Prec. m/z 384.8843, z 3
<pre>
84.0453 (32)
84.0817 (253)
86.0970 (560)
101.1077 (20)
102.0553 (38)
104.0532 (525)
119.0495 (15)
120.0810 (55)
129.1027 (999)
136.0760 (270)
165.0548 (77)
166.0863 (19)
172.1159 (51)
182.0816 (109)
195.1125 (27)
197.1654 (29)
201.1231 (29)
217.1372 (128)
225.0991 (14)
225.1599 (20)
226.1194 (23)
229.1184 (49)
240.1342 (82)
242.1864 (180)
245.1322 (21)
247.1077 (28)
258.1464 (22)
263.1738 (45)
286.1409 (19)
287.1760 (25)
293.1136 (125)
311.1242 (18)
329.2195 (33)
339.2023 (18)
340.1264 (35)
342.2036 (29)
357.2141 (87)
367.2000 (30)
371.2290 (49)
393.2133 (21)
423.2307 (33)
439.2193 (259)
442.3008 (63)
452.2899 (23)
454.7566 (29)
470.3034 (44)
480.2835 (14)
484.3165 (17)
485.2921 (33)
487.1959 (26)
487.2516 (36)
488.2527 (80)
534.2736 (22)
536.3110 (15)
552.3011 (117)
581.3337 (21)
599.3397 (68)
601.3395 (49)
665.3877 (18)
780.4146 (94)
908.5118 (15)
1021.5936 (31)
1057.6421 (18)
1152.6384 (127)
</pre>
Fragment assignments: y1 +Y at 182.08, y2 +E at 311.12, y3 +K at 439.22, y4 +I at 552.30, y5 +I at 665.39, y6 +D at 780.41, y7 +K at 908.51, y7++ at 454.76, y8 +L at 1021.59, b2 +ML at 245.13, b4 +KD at 488.25, b5 +I at 601.34, y2-H2O at 293.11, a2 at 217.14, prec at 1152.64, internal DI-CO at 201.12, internal DI at 229.12, internal KE-H2O at 240.13, internal LK at 242.19, internal KE at 258.15, internal DII at 342.20, internal LKD at 357.21, internal IKE at 371.23, internal IIKE at 484.32, imm E-H2O at 84.05, imm K-NH3 at 84.08, imm L/I at 86.10, imm K at 101.11, imm E at 102.06, imm M at 104.05, imm Y at 136.08
Top hit: MLKDIIKEY, probability 0.99
Modifications: none | Molecular formula: C53H89N11O15S | Calculated mass: 1151.6260 Da | Precursor error: +4.4 ppm | Bond coverage: 8 of 8 | Species: Homo sapiens | Neutral mass: 1151.631 Da

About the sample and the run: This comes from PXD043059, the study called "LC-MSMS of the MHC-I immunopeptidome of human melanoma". The sample was prepared from Homo sapiens. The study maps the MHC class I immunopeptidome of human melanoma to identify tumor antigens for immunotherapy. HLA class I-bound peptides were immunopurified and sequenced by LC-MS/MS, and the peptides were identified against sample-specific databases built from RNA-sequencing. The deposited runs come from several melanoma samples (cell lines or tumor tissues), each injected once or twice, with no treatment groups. Conditions of this sample: extract: MHC class I immunoprecipitated peptides. The spectra come from peptides that were not subjected to protease digestion. Source instrument: orbitrap.